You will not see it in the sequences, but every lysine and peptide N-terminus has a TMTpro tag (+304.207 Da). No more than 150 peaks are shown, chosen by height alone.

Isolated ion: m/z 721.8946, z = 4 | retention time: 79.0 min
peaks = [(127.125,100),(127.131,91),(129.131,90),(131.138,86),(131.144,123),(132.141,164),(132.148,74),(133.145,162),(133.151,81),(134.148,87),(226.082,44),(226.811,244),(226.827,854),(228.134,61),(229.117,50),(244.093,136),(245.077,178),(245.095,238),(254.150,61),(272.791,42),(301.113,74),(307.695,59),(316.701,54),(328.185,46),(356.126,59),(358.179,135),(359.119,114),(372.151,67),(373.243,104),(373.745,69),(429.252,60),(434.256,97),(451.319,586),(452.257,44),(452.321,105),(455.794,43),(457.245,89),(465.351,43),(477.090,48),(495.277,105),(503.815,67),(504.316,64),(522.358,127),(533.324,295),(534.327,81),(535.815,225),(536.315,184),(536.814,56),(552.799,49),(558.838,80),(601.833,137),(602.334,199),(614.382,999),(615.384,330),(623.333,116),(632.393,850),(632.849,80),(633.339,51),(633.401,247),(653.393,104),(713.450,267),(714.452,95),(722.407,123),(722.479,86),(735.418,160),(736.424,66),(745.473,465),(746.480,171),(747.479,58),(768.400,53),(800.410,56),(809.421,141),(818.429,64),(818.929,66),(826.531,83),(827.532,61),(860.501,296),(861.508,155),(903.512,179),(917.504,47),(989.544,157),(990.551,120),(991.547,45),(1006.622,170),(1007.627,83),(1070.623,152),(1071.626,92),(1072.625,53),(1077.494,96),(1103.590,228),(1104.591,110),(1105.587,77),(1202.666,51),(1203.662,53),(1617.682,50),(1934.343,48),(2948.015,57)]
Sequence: EVVIDENVINEGAQPM(ox)LVYK [0.99]
Modifications: oxidation on M16
Formula: C116[13C]14H212N26[15N]4O40S
Monoisotopic mass: 2883.5549 Da
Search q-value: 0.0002
Protein's organism: Bdellovibrio bacteriovorus
Ions assigned:
tag reporter 127.125
tag reporter 127.131
tag reporter 129.131
tag reporter 131.138
tag reporter 131.144
tag reporter 132.141
tag reporter 132.148
tag reporter 133.145
tag reporter 133.151
tag reporter 134.148
internal EN-H2O 226.082
internal IN 228.134
internal ID 229.117
internal EN 244.093
internal DE 245.077
internal PM(ox) 245.095
internal NEG 301.113
y2++ 307.695
internal VID 328.185
internal PM(ox)L 358.179
internal DEN 359.119
internal NEGA 372.151
b1 434.256
y1 451.319
y1 13C 452.321
internal PM(ox)LV 457.245
y6-CH4SO++ 503.815
y6-CH4SO++ 13C 504.316
b2 533.324
b2 13C 534.327
y6++ 535.815
y6++ 13C 536.315
y6++ 13C2 536.814
y2 614.382
y2 13C 615.384
b3 632.393
b3 13C 633.401
y3 713.450
y3 13C 714.452
b4 745.473
b4 13C 746.480
b4 13C2 747.479
y4 826.531
y4 13C 827.532
b5 860.501
b5 13C 861.508
b6 989.544
b6 13C 990.551
b6 13C2 991.547
y6-CH4SO 1006.622
y6-CH4SO 13C 1007.627
y6 1070.623
y6 13C 1071.626
y6 13C2 1072.625
b7 1103.590
b7 13C 1104.591
b7 13C2 1105.587
b8 1202.666
b8 13C 1203.662

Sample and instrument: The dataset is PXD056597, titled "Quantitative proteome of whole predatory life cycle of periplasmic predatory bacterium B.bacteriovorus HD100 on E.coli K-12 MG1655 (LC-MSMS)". The sample was taken from Bdellovibrio bacteriovorus HD100. The sample: strain: HD100 and K-12 MG1655; material: cell pellet; genotype: wild type; medium: Ca/HEPES buffer. Proteins were subjected to digestion with trypsin. Mass spectrometer: Orbitrap Fusion Lumos.